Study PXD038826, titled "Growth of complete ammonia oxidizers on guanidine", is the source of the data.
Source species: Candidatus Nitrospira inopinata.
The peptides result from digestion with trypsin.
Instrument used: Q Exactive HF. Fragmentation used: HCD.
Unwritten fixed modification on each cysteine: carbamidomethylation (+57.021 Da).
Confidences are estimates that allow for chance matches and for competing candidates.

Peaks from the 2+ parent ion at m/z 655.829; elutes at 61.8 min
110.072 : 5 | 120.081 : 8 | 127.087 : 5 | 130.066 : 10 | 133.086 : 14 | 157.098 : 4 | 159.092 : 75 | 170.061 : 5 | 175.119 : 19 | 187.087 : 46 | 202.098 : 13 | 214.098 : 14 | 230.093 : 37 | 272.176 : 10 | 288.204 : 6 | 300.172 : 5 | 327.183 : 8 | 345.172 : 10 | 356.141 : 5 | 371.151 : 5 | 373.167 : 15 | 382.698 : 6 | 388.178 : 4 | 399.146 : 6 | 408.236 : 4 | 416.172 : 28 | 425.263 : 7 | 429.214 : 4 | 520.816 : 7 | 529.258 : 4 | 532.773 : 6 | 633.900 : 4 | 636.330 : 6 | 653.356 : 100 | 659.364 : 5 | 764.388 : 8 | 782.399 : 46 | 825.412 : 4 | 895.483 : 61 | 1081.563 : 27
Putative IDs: {"[+43.0058]-WWLEPMHLR": 0.85, "something unlisted": 0.15}
PTMs: carbamylation on the N-terminus
Formula: C62H87N17O13S
Matched intensity: 75%
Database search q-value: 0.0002
Fragment annotation: y1 (175.12), y2 (288.20), y3 (425.26), y5 (653.36), y5(2+) (327.18), y6 (782.40), y7 (895.48), y8 (1081.56), b1 (230.09), b2 (416.17), b3 (529.26), y3-NH3 (408.24), y5-NH3 (636.33), y6-H2O (764.39), y6-H2O(2+) (382.70), y8-NH3(2+) (532.77), a1 (202.10), a2 (388.18), int. WL-CO (272.18), int. WL (300.17), int. WLE (429.21), imm H (110.07), imm W (159.09)